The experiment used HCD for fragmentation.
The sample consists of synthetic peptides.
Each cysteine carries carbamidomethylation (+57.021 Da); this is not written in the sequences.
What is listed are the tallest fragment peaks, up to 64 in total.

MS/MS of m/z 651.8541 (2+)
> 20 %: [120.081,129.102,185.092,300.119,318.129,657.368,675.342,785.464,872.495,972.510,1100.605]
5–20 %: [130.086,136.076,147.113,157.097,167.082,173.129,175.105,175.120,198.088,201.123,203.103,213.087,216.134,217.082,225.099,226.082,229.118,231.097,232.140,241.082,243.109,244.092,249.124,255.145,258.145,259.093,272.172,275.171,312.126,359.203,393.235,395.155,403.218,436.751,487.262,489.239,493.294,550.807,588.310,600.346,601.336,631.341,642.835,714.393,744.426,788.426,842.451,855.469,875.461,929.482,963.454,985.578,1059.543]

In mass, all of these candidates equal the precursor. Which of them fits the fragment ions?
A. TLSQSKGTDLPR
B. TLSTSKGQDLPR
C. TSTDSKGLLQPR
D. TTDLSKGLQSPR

It's D: TTDLSKGLQSPR.

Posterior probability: 0.99
Matched peaks: 175.120 is y1, 272.172 is y2, 359.203 is y3, 487.262 is y4, 600.346 is y5, 657.368 is y6, 785.464 is y7, 393.235 is y7^2, 872.495 is y8, 436.751 is y8^2, 985.578 is y9, 493.294 is y9^2, 1100.605 is y10, 550.807 is y10^2, 601.336 is y11^2, 203.103 is b2, 318.129 is b3, 255.145 is y2-NH3, 855.469 is y8-NH3, 185.092 is b2-H2O, 300.119 is b3-H2O, 175.105 is a2, 173.129 is LS-CO internal, 201.123 is LS internal, 216.134 is SK internal, 217.082 is TD internal, 229.118 is DL internal
Probable second peptide in the scan: QNSPSLSVQEGR, charge 2, m/z 651.33; its peaks: 232.140 is y2, 243.109 is b2, 489.239 is y4, 588.310 is y5, 675.342 is y6, 788.426 is y7, 875.461 is y8, 972.510 is y9, 1059.543 is y10